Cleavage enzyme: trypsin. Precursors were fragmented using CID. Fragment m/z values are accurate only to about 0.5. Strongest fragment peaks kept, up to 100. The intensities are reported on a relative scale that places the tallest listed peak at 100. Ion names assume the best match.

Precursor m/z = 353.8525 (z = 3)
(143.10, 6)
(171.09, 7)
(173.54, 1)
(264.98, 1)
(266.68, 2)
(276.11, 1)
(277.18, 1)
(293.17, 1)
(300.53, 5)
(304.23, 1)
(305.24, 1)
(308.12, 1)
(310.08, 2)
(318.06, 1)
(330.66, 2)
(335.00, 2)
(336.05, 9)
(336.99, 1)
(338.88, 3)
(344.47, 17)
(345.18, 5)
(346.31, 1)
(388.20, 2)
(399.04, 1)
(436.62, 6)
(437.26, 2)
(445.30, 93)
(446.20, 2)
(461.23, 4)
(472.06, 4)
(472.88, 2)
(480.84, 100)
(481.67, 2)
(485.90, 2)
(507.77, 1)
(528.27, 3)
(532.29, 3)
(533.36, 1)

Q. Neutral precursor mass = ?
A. In daltons, 1058.536, from (m/z − 1.00728) × 3.

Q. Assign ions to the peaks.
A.
| m/z | ion |
|---|---|
| 461.23 | y4 |
| 532.29 | y5 |
| 445.30 | y8++ |
| 480.84 | y9++ |
| 171.09 | b2 |
| 528.27 | b5 |
| 533.36 | y5 13C |

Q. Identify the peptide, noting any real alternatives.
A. VANNEADKAK [high]

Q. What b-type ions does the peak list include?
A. b2 and b5.

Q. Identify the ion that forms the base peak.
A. The ion at m/z 480.84 is y9++, corresponding to the last 9 residues (ANNEADKAK), charge 2+.